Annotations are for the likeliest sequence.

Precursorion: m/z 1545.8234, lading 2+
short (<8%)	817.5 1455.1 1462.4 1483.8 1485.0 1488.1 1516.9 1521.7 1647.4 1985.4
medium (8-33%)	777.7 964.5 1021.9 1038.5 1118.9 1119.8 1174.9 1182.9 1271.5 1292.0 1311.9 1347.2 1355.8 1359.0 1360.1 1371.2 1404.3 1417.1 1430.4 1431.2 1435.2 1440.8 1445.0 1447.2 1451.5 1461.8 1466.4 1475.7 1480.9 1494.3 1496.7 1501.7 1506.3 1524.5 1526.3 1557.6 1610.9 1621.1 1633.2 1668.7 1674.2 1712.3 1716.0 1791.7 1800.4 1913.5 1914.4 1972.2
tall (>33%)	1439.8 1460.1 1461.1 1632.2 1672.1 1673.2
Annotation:
| m/z | ion |
|---|---|
| 817.5 | y9 |
| 1174.9 | y12 +PIF |
| 1359.0 | y14 +PS |
| 1460.1 | y15 +T |
| 1672.1 | y17 +PD |
| 1118.9 | y22++ |
| 1271.5 | y25++ +GFT |
| 1292.0 | b14 |
| 1516.9 | b16 +KP |
| 1632.2 | b17 +D |
| 1021.9 | y20++ or a12 |
| 1360.1 | y14 M+1 |
| 1461.1 | y15 M+1 |
| 1633.2 | b17 M+1 |
| 1673.2 | y17 M+1 |
ID: AAAPAPAGFTPPELKPDTPSPIFGGSTGGLLR - 0.90
Error: +4.4 ppm
Explained intensity: 43%
From protein: ABC transporter domain-containing protein (SELMODRAFT_448960, D8TBL2)
Residues: 827-858
Organism: Selaginella moellendorffii
Order not shown by the fragments: A1-A7, G8-T10, P11-L14, P19-S20, P21-F23, G24-R32

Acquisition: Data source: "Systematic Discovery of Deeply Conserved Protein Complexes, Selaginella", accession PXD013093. The sample under study is from Selaginella moellendorffii. The peptides come from proteins digested with trypsin. Instrument of acquisition: Orbitrap Fusion Lumos. Low-resolution MS/MS; allow 0.5 m/z on fragment masses.